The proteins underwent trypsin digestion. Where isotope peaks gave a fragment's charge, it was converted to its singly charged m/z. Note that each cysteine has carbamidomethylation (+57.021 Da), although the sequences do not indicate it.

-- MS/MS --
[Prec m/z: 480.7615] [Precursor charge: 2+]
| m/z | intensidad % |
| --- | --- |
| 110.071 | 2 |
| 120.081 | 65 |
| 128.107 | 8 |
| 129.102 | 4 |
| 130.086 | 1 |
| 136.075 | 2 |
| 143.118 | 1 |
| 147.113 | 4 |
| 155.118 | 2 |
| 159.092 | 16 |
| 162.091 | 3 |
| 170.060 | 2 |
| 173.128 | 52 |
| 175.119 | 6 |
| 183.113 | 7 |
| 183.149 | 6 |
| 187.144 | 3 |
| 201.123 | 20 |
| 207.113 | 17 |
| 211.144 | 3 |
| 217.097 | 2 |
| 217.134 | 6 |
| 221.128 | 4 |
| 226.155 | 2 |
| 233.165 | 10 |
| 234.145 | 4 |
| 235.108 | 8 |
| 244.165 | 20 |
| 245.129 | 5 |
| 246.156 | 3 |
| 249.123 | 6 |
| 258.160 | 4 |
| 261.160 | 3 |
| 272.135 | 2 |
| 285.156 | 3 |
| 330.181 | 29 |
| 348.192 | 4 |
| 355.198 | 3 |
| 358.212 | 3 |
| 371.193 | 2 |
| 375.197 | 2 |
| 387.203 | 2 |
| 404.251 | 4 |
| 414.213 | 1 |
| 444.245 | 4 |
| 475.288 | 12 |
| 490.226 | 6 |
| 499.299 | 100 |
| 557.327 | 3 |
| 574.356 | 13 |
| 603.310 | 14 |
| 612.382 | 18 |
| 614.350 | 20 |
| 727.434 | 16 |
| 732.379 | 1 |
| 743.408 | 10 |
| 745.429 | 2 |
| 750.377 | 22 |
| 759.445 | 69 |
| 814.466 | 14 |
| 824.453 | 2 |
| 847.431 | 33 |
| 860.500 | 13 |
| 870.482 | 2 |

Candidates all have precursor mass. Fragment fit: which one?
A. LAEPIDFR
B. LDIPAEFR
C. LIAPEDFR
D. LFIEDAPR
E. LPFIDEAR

E, that is, LPFIDEAR. b and y ions with a match: 2 for A, 2 for B, 2 for C, 3 for D and 9 for E.

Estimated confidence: 99%
What each peak is: Imm-F at 120.08; y1 at 175.12; a2 at 183.15; b2 at 211.14; y2 at 246.16; b3 at 358.21; y3 at 375.20; y4 at 490.23; y5 at 603.31; y6 at 750.38; y7 at 847.43